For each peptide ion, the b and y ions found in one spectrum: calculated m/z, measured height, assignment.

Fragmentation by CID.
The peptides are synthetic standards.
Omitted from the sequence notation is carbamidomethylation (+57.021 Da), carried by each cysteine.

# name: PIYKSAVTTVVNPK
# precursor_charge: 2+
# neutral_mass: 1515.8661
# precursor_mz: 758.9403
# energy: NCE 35
# mz	I	annotation
1370.77	3	b13
1306.74	12	y12
1273.72	24	b12
1159.67	14	b11
1143.67	19	y11
1060.60	11	b10
1015.58	100	y10
961.54	6	b9
928.55	30	y9
860.49	9	b8
857.51	30	y8
710.41	18	y13++
685.89	15	b13++
660.37	17	b6
657.39	15	y6
653.87	39	y12++
637.36	4	b12++
589.33	8	b5
580.34	3	b11++
572.34	10	y11++
556.35	10	y5
530.81	6	b10++
508.29	3	y10++
502.30	15	b4
481.27	1	b9++
457.28	10	y4
429.26	2	y8++
374.21	12	b3
358.21	13	y3
244.17	11	y2
//

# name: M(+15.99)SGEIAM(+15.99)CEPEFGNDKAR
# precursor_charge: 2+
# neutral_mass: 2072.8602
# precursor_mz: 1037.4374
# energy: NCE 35
# mz	I	annotation
1540.65	50	y13
1469.61	38	y12
1414.53	12	b12
1322.58	50	y11
1267.46	12	b11
1162.55	38	y10
920.40	38	y16++
827.37	38	y14++
807.41	100	y7
660.34	38	y6
374.25	38	y3
//

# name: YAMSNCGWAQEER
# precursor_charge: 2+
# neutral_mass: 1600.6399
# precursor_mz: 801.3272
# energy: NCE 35
# mz	I	annotation
1427.54	8	b12
1367.55	8	y11
1298.49	9	b11
1236.51	40	y10
1169.45	12	b10
1149.47	26	y9
1041.39	9	b9
1035.43	39	y8
970.35	16	b8
875.40	60	y7
818.38	21	y6
784.28	26	b7
727.25	8	b6
719.80	9	y12++
684.28	76	y11++
632.30	100	y5
618.76	7	y10++
575.24	5	y9++
567.22	9	b5
561.26	40	y4
518.22	3	y8++
453.18	4	b4
438.20	4	y7++
433.20	28	y3
409.69	1	y6++
366.15	4	b3
304.16	11	y2
235.11	2	b2
//

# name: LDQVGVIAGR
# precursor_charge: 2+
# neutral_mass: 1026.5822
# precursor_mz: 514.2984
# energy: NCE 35
# mz	I	annotation
914.51	2	y9
853.48	2	b9
799.48	8	y8
796.46	9	b8
725.42	13	b7
671.42	28	y7
612.34	22	b6
572.35	100	y6
457.76	8	y9++
456.25	32	b4
416.26	44	y4
400.24	17	y8++
357.18	23	b3
303.18	19	y3
286.68	2	y6++
232.14	10	y2
229.12	5	b2
175.12	2	y1
//

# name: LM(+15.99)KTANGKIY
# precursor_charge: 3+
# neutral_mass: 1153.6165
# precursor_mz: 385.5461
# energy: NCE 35
# mz	I	annotation
766.41	2	y7
665.36	1	y6
594.32	5	y5
561.31	3	b5
521.27	100	y9++
487.28	12	b9++
480.28	15	y4
447.76	50	y8++
430.74	19	b8++
423.26	1	y3
338.18	1	b6++
297.67	4	y5++
295.17	5	y2
281.16	3	b5++
261.13	6	b2
182.08	13	y1
//

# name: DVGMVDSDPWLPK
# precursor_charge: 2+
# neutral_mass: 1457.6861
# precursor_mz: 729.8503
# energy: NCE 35
# mz	I	annotation
1312.59	2	b12
1244.60	16	y11
1215.54	98	b11
1187.58	5	y10
1102.45	12	b10
1056.54	82	y9
957.47	100	y8
842.44	23	y7
819.32	25	b8
755.41	15	y6
704.29	11	b7
672.34	3	y12++
640.38	37	y5
622.80	26	y11++
617.26	10	b6
594.29	6	y10++
543.33	2	y4
528.77	4	y9++
502.23	35	b5
403.16	34	b4
357.25	8	y3
272.12	25	b3
244.17	41	y2
215.10	5	b2
//

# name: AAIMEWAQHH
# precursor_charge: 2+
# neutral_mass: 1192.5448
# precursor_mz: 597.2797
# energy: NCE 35
# mz	I	annotation
1051.48	4	y8
1038.48	18	b9
938.39	48	y7
901.42	4	b8
807.35	57	y6
773.37	13	b7
702.33	13	b6
678.31	68	y5
561.76	12	y9++
526.24	100	y8++
519.74	10	b9++
516.25	19	b5
492.23	40	y4
469.70	39	y7++
421.19	9	y3
404.18	13	y6++
387.21	6	b4
339.66	3	y5++
293.14	5	y2
256.17	19	b3
//

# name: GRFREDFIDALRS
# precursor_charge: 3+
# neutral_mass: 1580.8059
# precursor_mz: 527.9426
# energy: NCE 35
# mz	I	annotation
936.48	1	y8
821.45	42	y7
738.89	2	b12++
684.85	6	y11++
674.38	8	y6
660.84	7	b11++
646.34	4	b5
611.31	1	y10++
604.30	7	b10++
568.78	35	b9++
561.30	19	y5
511.26	8	b8++
468.74	1	y8++
454.72	4	b7++
446.27	31	y4
411.23	2	y7++
381.19	100	b6++
375.24	2	y3
323.67	6	b5++
259.15	3	b4++
214.13	1	b2
//

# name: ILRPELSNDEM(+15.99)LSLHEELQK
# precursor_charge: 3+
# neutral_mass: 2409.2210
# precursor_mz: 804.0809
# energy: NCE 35
# mz	I	annotation
1627.84	2	b14
1427.72	1	b12
1314.64	2	b11
1243.64	1	y10
1167.60	7	b10
1132.56	16	b19++
1096.60	6	y9
1092.53	1	y18++
1068.54	12	b18++
1038.56	10	b9
1014.48	6	y17++
1011.99	17	b17++
983.52	14	y8
947.47	8	b16++
923.53	4	b8
901.44	2	y15++
896.48	7	y7
882.95	6	b15++
844.89	1	y14++
809.49	1	b7
783.40	100	y6
757.88	3	b13++
744.36	1	y12++
722.46	4	b6
714.36	3	b12++
686.84	3	y11++
657.82	5	b11++
646.34	9	y5
622.32	4	y10++
609.37	5	b5
584.30	7	b10++
548.80	1	y9++
519.78	1	b9++
517.30	4	y4
492.26	3	y8++
392.20	3	y6++
388.26	3	y3
383.28	5	b3
//

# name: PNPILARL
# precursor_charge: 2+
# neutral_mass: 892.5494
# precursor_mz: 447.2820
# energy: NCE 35
# mz	I	annotation
796.50	2	y7
762.46	1	b7
682.46	100	y6
585.41	3	y5
535.32	2	b5
472.32	9	y4
422.24	3	b4
398.76	5	y7++
381.73	8	b7++
359.24	7	y3
341.73	11	y6++
288.20	2	y2
212.10	46	b2
//

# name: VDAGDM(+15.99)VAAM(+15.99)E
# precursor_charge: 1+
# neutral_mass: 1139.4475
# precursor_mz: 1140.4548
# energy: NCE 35
# mz	I	annotation
1041.39	2	y10
993.40	100	b10
926.36	38	y9
855.32	7	y8
846.37	84	b9
798.30	2	y7
775.33	54	b8
704.29	47	b7
683.27	19	y6
605.22	12	b6
536.24	9	y5
//

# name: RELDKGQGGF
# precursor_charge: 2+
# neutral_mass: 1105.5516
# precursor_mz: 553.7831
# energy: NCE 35
# mz	I	annotation
950.46	4	y9
941.48	5	b9
884.46	3	b8
827.44	10	b7
821.42	8	y8
708.33	22	y7
699.38	22	b6
642.36	37	b5
593.30	37	y6
514.26	100	b4
475.73	11	y9++
471.24	19	b9++
465.21	11	y5
442.73	7	b8++
414.22	7	b7++
411.21	7	y8++
408.19	5	y4
399.24	47	b3
350.19	7	b6++
321.68	3	b5++
286.15	19	b2
280.13	5	y3
223.11	5	y2
166.09	5	y1
//